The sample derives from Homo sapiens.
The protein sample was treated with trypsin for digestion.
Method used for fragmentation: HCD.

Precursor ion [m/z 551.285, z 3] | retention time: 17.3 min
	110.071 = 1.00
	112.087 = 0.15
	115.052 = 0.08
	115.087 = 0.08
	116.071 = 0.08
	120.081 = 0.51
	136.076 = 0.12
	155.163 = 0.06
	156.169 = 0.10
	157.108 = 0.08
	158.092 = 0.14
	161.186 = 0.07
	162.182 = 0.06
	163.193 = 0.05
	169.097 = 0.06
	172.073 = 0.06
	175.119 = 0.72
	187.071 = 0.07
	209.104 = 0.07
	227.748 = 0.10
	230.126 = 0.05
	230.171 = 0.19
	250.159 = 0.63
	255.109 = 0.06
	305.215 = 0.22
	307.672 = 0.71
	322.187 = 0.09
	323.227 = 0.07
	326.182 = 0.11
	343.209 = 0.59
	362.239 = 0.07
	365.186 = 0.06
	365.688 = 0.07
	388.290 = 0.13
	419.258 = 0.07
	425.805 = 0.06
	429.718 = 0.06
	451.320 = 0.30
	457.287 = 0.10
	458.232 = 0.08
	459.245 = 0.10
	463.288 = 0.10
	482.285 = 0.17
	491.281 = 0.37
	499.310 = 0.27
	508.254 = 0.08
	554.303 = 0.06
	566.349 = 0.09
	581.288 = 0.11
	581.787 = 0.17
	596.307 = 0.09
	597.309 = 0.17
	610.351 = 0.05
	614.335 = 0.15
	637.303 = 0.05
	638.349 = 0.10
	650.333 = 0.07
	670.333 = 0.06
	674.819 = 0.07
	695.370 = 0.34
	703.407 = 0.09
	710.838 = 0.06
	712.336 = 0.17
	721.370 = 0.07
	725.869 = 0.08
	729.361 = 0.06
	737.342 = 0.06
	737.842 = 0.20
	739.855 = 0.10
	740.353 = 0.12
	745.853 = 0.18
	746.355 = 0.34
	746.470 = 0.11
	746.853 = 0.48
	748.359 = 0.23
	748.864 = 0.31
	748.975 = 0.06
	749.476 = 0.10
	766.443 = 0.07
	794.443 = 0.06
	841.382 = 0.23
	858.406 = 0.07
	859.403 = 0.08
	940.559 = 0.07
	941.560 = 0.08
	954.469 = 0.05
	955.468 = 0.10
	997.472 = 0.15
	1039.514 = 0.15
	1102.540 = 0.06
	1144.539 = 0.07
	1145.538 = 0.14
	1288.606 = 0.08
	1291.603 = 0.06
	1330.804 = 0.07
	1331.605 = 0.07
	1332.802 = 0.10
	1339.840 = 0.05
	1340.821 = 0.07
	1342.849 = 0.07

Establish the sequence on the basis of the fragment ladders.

Precursor (3+) at m/z 551.285: neutral mass 1650.833 Da.

y ions: C-terminus first, starting mass water plus a proton (19.018):
y1 175.119: +156.101 = R
y3 343.209: +168.090 = tentatively A + P, order unknown
y4 499.310: +156.101 = R
y5 614.335: +115.025 = D
y6 729.361: +115.026 = D
y7 858.406: +129.045 = E
Last y ion to whole peptide (MH+): 793.43 = a stretch of undetermined residues

b-ion ladder, read starting at the N-terminus, from a single proton (1.007):
b1 362.239: +361.232 = G with the terminal +304.21
b2 491.281: +129.042 = E
b3 638.349: +147.068 = F
b4 695.370: +57.021 = G
b5 794.443: +99.073 = V

So far the sequence reads (tmtpro)-GEFGVEDDR<gap 168.090>R, with masses in place of the unread parts.

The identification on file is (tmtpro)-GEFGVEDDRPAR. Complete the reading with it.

168.090: PA, 168.090 by calculation
Whole peptide: calculated 1650.829 Da, measured 1650.833.

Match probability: 0.99
Peak annotations:
* 175.119 = y1
* 307.672 = y5^2
* 250.159 = y4^2
* 343.209 = y3
* 120.081 = imm(F)
* 491.281 = b2
* 695.370 = b4
* 499.310 = y4
* 841.382 = y7-17
* 305.215 = cleaved tag
* 482.285 = y4-17
* 597.309 = y5-17
* 712.336 = y6-17
* 112.087 = imm(R-17)
* 997.472 = y9-17
* 614.335 = y5
* 158.092 = y1-17
* 326.182 = y3-17
* 581.288 = y10^2
* 463.288 = a2
* 638.349 = b3
* 157.108 = y1-18
* 1144.539 = y10-17
* 766.443 = a5
* 362.239 = b1
* 858.406 = y7
* 365.186 = y6^2
* 729.361 = y6
* 794.443 = b5
* 169.097 = int PA
* 610.351 = a3